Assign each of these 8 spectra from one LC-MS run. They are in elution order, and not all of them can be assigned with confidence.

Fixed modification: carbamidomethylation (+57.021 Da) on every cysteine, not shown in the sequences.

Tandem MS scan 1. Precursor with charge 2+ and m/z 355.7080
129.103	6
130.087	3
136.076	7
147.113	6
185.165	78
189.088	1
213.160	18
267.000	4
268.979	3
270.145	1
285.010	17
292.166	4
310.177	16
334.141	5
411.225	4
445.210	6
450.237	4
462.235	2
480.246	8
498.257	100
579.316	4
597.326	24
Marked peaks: 147.113 y1 +K | 310.177 y2 +Y | 411.225 y3 +T | 498.257 y4 +S | 597.326 y5 +V | 213.160 b2 +LV | 129.103 y1-H2O | 130.087 y1-NH3 | 292.166 y2-H2O | 480.246 y4-H2O | 579.316 y5-H2O | 185.165 a2 | 189.088 int(ST) | 136.076 imm(Y)
Top candidate: LVSTYK
Estimated probability: 99%
Also possible: none
Modifications: none; Monoisotopic mass: 709.4010 Da; Mass error: +0.6 ppm; Cleavages seen: 5 of 5; Order not shown by the fragments: none

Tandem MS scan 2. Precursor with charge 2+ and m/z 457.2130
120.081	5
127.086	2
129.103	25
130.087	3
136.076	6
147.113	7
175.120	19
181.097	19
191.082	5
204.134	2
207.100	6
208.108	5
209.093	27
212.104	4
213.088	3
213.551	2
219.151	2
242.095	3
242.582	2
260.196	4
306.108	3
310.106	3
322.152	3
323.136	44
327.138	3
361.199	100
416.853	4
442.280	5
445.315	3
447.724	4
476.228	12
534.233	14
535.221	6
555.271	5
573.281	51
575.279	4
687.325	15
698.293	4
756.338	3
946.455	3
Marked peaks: 175.120 y1 +R | 361.199 y2 +W | 476.228 y3 +D | 573.281 y4 +P | 687.325 y5 +N | 555.271 y4-H2O | 209.093 b2-H2O | 323.136 b3-H2O | 535.221 b5-H2O | 212.104 int(PN) | 213.088 int(PD)
Top candidate: Q(+0.98)PNPDWR
Estimated probability: 90%
Also possible: QPNPDWR as its M+1 isotope (5%)
Modifications: deamidation on Q1; Monoisotopic mass: 912.4090 Da; Mass error: +2.7 ppm; Cleavages seen: 5 of 6; Order not shown by the fragments: Q1-P2

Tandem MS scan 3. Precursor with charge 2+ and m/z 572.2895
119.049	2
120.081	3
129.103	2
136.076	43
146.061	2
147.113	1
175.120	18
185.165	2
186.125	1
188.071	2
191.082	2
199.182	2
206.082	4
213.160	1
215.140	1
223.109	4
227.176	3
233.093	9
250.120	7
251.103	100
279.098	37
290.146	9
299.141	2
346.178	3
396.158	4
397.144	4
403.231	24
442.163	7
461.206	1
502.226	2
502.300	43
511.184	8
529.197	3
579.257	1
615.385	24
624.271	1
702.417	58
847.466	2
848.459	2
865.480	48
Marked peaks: 175.120 y1 +R | 290.146 y2 +D | 403.231 y3 +L | 502.300 y4 +V | 615.385 y5 +L | 702.417 y6 +S | 865.480 y7 +Y | 279.098 b2 +N(+0.98)Y | 442.163 b3 +Y | 529.197 b4 +S | 847.466 y7-H2O | 848.459 y7-NH3 | 511.184 b4-H2O | 624.271 b5-H2O | 251.103 a2 | 185.165 int(LV-CO) | 213.160 int(LV) | 136.076 imm(Y)
Top candidate: N(+0.98)YYSLVLDR
Estimated probability: 99%
Also possible: none
Modifications: deamidation on N1; Monoisotopic mass: 1142.5608 Da; Mass error: +3.2 ppm; Cleavages seen: 7 of 8; Order not shown by the fragments: N1-Y2

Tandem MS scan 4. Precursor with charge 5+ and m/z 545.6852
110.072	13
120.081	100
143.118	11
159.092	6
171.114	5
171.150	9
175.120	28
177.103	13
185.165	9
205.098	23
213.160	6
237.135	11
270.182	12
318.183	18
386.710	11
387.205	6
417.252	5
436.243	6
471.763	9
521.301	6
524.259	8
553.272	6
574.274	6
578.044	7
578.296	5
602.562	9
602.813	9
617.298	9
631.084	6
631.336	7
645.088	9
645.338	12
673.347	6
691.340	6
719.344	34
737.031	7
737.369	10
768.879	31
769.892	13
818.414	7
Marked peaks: 175.120 y1 +R | 524.259 y8²⁺ | 617.298 y9²⁺ +W | 719.344 y11²⁺ +GF | 768.879 y12²⁺ +V | 818.414 y13²⁺ +V | 737.031 y18³⁺ | 205.098 b2 +FG | 318.183 b3 +I | 417.252 b4 +V | 177.103 a2 | 143.118 int(GI-CO) | 171.114 int(GI) | 185.165 int(IV-CO) | 213.160 int(IV) | 237.135 int(VH) | 270.182 int(GIV) | 110.072 imm(H) | 120.081 imm(F) | 159.092 imm(W) | 737.369 y18³⁺ isotope
Top candidate: FGIVVHELGHVVGFWHEHTRPDR
Estimated probability: 99%
Also possible: none
Modifications: none; Monoisotopic mass: 2723.3833 Da; Mass error: +2.3 ppm; Cleavages seen: 10 of 22; Order not shown by the fragments: F1-G2, H6-H10, G13-F14, H16-D22

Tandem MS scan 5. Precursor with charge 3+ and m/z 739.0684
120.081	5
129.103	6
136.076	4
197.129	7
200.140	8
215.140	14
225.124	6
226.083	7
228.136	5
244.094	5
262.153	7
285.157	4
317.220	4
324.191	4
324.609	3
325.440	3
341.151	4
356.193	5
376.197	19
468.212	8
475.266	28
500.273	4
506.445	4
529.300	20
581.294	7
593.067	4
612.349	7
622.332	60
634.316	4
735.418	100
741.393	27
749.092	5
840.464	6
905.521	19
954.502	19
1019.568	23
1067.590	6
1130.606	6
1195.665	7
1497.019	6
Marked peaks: 262.153 y2 +SR | 376.197 y3 +N | 475.266 y4 +V | 622.332 y5 +F | 735.418 y6 +L | 905.521 y8 +GI | 1019.568 y9 +N | 612.349 b6 | 741.393 b7 +E | 840.464 b8 +V | 954.502 b9 +N | 1067.590 b10 +L | 1130.606 y10-H2O | 200.140 int(NL-CO) | 228.136 int(NL) | 244.094 int(Q(+0.98)N) | 285.157 int(NGI) | 120.081 imm(F)
Top candidate: GRGDLLEVNLQ(+0.98)NGILFVNSR
Estimated probability: 40%
Also possible: GRGDLLEVNLQN(+0.98)GILFVNSR (30%); GRGDLLEVNLQNGILFVNSR as its M+1 isotope (25%)

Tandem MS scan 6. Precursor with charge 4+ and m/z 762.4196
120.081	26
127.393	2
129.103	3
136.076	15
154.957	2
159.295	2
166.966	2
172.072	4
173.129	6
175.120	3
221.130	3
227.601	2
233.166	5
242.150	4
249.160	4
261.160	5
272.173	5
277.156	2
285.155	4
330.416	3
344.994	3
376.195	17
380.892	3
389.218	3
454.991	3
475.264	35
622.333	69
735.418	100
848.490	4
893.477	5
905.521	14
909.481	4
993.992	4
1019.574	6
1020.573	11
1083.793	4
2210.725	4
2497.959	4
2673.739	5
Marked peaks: 175.120 y1 +R | 376.195 y3 +NS | 475.264 y4 +V | 622.333 y5 +F | 735.418 y6 +L | 848.490 y7 +I | 905.521 y8 +G | 1019.574 y9 +N | 261.160 b2 +LF | 389.218 b3 +Q | 893.477 b16²⁺ | 233.166 a2 | 172.072 int(NG) | 242.150 int(QL) | 285.155 int(NGI) | 120.081 imm(F) | 1020.573 y9 isotope
Top candidate: LFQLDSKGRGDLLEVNLQNGILFVNSR as its M+1 isotope
Estimated probability: 90%
Also possible: none
Modifications: none; Monoisotopic mass: 3044.6407 Da; Cleavages seen: 11 of 26; Order not shown by the fragments: L1-F2, L4-N16, L17-Q18, N25-S26

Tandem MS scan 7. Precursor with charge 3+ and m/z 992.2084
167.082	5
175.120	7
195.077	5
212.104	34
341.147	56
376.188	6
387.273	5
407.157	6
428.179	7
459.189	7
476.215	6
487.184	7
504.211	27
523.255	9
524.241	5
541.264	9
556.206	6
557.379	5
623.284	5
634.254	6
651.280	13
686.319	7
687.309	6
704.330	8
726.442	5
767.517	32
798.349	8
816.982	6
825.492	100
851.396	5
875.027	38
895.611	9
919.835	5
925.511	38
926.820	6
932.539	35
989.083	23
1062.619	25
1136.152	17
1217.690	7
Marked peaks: 175.120 y1 +R | 387.273 y3 +VL | 557.379 y5 +GL | 767.517 y7 +PL | 895.611 y8 +K | 726.442 y13²⁺ | 825.492 y15²⁺ +PT | 875.027 y16²⁺ +V | 932.539 y17²⁺ +D | 989.083 y18²⁺ +L | 1062.619 y19²⁺ +F | 1136.152 y20²⁺ +F | 1217.690 y21²⁺ +Y | 925.511 y24³⁺ +PNE | 541.264 b5 | 704.330 b6 +Y | 851.396 b7 +F | 816.982 y15-NH3²⁺ | 523.255 b5-H2O | 524.241 b5-NH3 | 686.319 b6-H2O | 212.104 int(PN) | 341.147 int(PNE) | 376.188 int(FLD) | 407.157 int(NEY) | 428.179 int(SPNE) | 504.211 int(PNEY) | 651.280 int(PNEYF) | 798.349 int(PNEYFF)
Top candidate: LSPNEYFFLDVPTSNQQVKPLGLVLR
Estimated probability: 99%
Also possible: none
Modifications: none; Monoisotopic mass: 2973.5964 Da; Mass error: +2.3 ppm; Cleavages seen: 14 of 25; Order not shown by the fragments: L1-S2, P3-E5, P12-T13, S14-V18, P20-L21, G22-L23, V24-L25

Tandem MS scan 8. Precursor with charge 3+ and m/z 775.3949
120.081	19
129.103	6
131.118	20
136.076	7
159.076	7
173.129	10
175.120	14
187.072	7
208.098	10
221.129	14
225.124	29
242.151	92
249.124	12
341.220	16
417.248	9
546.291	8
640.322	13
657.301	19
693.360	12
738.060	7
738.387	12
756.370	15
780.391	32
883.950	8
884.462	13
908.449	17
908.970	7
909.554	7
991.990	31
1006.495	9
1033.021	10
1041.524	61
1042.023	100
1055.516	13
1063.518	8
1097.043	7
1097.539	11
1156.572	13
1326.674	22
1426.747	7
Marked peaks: 175.120 y1 +R | 417.248 y3 +IE | 546.291 y4 +E | 693.360 y5 +F | 780.391 y6 +S | 908.449 y7 +Q | 1055.516 y8 +F | 1156.572 y9 +T | 1326.674 y11 +GL | 883.950 y15²⁺ | 991.990 y17²⁺ +SE | 1041.524 y18²⁺ +V | 242.151 b2 +IQ | 341.220 b3 +V | 1097.043 y19-NH3²⁺ | 225.124 b2-NH3 | 159.076 int(EG-CO) | 187.072 int(EG) | 221.129 int(TF-CO) | 249.124 int(TF) | 120.081 imm(F) | 1042.023 y18²⁺ isotope | 1097.539 y19-NH3²⁺ isotope
Top candidate: IQVSEGFHVGLTFQSFEIER as its M+1 isotope
Estimated probability: 90%
Also possible: none
Modifications: none; Monoisotopic mass: 2322.1644 Da; Cleavages seen: 12 of 19; Order not shown by the fragments: I1-Q2, S4-E5, G6-V9, G10-L11, I18-E19

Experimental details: The origin of the sample is Homo sapiens. Digested with trypsin. Fragmentation technique: HCD.